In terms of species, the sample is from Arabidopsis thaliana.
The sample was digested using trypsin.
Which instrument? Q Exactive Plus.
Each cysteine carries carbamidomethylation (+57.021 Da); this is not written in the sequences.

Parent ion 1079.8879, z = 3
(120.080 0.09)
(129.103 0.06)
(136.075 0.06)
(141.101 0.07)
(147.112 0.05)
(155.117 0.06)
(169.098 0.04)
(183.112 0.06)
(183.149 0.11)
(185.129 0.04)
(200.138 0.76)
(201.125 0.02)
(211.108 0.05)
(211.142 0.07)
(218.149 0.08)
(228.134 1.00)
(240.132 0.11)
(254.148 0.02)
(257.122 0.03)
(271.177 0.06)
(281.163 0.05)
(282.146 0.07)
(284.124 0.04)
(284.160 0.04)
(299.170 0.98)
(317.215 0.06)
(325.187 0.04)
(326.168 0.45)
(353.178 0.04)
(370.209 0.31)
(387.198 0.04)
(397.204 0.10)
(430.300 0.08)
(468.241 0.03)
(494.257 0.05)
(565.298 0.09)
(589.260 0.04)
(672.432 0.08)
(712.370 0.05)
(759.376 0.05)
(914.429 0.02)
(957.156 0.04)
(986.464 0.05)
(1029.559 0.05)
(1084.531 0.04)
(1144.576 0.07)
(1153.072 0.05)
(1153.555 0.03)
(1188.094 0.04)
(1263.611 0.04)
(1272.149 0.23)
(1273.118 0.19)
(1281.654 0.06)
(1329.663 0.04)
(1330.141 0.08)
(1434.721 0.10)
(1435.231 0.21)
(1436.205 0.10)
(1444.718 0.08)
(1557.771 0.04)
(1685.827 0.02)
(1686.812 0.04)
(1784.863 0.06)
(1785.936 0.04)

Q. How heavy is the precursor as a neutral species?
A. By the relation M = (m/z − 1.00728) × 3, M is 3236.642 Da.

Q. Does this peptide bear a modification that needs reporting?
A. No modifications to list.

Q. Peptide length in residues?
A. Residue count: 31.

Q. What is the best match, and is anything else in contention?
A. {"NIAAPLDPAAFSDAVVQIYHDNAGDLELVAK": "99%"}

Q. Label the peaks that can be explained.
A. Imm-F (120.080); y1-H2O (129.103); Imm-Y (136.075); internal AP-CO (141.101); y1 (147.112); internal AP (169.098); internal PL-CO (183.149); internal IA (185.129); a2 (200.138); y2-NH3 (201.125); b2-NH3 (211.108); internal PL (211.142); y2 (218.149); b2 (228.134); internal AAP (240.132); a3 (271.177); b3-H2O (281.163); b3-NH3 (282.146); internal DPA (284.124); b3 (299.170); y3 (317.215); internal PLD (326.168); b4-NH3 (353.178); b4 (370.209); internal APLD (397.204); y4 (430.300); internal PLDPA (494.257); internal PLDPAA (565.298); internal PAAFSD (589.260); y6 (672.432); y10 (1029.559); y11 (1144.576); b22-H2O++ (1153.072); b22-NH3++ (1153.555); y22++ (1188.094); y12-H2O (1263.611); y24++ (1272.149); y12 (1281.654); y25++ (1329.663); y27++ (1434.721); y27++ 13C (1435.231); y13 (1444.718); y14 (1557.771); y15 (1685.827)

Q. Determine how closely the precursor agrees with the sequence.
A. Taking 1079.8857 as the calculated m/z, the error equals +2.0 ppm.

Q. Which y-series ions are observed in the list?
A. y1, y2, y3, y4, y6, y10, y11, y12, y13, y14, y15, y22, y24, y25 and y27.